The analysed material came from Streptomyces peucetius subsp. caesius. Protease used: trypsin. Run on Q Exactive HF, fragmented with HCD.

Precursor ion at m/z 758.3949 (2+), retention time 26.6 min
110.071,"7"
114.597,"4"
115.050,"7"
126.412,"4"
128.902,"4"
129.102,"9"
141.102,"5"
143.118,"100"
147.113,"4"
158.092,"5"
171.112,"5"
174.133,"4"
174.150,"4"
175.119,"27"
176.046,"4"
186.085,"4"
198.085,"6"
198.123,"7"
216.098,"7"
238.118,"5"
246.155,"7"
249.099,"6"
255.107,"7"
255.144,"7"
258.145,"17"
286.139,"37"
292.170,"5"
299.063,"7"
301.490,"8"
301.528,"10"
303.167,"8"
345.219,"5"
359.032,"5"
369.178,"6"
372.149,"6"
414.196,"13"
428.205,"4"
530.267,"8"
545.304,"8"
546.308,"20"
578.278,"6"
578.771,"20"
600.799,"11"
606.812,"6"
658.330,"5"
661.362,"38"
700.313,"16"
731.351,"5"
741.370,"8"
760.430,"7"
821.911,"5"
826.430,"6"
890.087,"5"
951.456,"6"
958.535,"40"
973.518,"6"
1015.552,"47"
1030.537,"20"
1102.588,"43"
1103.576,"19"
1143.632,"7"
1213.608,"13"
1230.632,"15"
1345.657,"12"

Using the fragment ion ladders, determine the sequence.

With a charge of 2+, the precursor at m/z 758.3949 amounts to 1514.775 Da as a neutral molecule.

The y ladder begins at 19.018 (water plus a proton) and is read from the C-terminus:
y1 175.119: +156.101 = R
y2 246.155: +71.036 = A
y3 345.219: +99.064 = V
y 661.362: +316.143 = a gap consistent with C(+57.02) + R
y 760.430: +99.068 = V
y 958.535: +198.105 = a gap consistent with P + T
y 1015.552: +57.017 = G
y 1102.588: +87.036 = S
y 1230.632: +128.044 = Q
y 1345.657: +115.025 = D
Last y ion to whole peptide (MH+): 170.13 = L/I with the terminal +57.02

From a start of one proton (1.007), the b ions read from the N-terminal end:
b1 171.112: +170.105 = L/I with the terminal +57.02
b2 286.139: +115.027 = D
b3 414.196: +128.057 = Q

From these steps alone: [+57.0215]-LDQSG[198.105 Da]V[316.143 Da]VAR. L stands for leucine or isoleucine, which have the same mass.

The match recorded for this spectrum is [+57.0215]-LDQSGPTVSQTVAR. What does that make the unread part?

The gap of 198.105 is PT, calculated 198.100.
The gap of 316.143 is SQT, calculated 316.138.
Whole peptide: calculated 1514.769 Da, measured 1514.775.

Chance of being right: 85%
Identified fragments: a1 143.12, y1-NH3 158.09, b1 171.11, y1 175.12, int. QS-H2O 198.09, int. QS 216.10, y2 246.16, a2 258.15, b2 286.14, y3 345.22, b3 414.20, y12-H2O 2+ 606.81, y6 661.36, y7 760.43, y9 958.54, y10 1015.55, y11 1102.59, y12-NH3 1213.61, y12 1230.63, y13 1345.66